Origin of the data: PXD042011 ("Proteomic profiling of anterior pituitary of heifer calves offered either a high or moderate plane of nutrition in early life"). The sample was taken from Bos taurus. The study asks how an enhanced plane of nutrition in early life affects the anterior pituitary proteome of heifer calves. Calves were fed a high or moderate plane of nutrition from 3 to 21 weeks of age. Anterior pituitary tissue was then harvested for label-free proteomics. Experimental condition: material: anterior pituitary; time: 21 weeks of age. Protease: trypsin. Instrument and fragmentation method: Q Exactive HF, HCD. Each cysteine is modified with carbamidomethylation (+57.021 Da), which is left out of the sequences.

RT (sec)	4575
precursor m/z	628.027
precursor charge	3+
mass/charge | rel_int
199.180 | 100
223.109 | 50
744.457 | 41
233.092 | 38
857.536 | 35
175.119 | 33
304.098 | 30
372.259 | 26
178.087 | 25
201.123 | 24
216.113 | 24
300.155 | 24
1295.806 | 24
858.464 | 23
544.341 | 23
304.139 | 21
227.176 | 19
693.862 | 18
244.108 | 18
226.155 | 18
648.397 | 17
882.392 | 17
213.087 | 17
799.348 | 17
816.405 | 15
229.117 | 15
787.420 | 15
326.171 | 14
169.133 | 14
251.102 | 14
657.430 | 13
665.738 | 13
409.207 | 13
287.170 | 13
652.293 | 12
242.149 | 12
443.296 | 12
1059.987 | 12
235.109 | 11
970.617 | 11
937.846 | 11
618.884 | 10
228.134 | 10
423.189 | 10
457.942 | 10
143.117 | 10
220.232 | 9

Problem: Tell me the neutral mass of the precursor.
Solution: From (m/z − 1.00728) × 3 we get 1881.059 Da.

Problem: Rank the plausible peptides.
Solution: GSSGGIQPDLLISLTAPKK
Match confidence: 0.99

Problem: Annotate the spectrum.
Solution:
228.134 → GGI internal
326.171 → PDL internal
372.259 → y3
443.296 → y4
544.341 → y5
648.397 → y12++
657.430 → y6
744.457 → y7
799.348 → b9
857.536 → y8
970.617 → y9
1295.806 → y12

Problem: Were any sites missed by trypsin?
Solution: 1; cleavage was missed after K18.

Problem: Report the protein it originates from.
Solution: NAD(P)H-hydrate epimerase (NAXE, Q6QRN6), residues 228 to 246; number of other genes with the same peptide: 1.

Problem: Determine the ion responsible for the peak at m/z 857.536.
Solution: m/z: 857.536 | Ion: y8 | Description: the last 8 residues (ISLTAPKK), charge 1+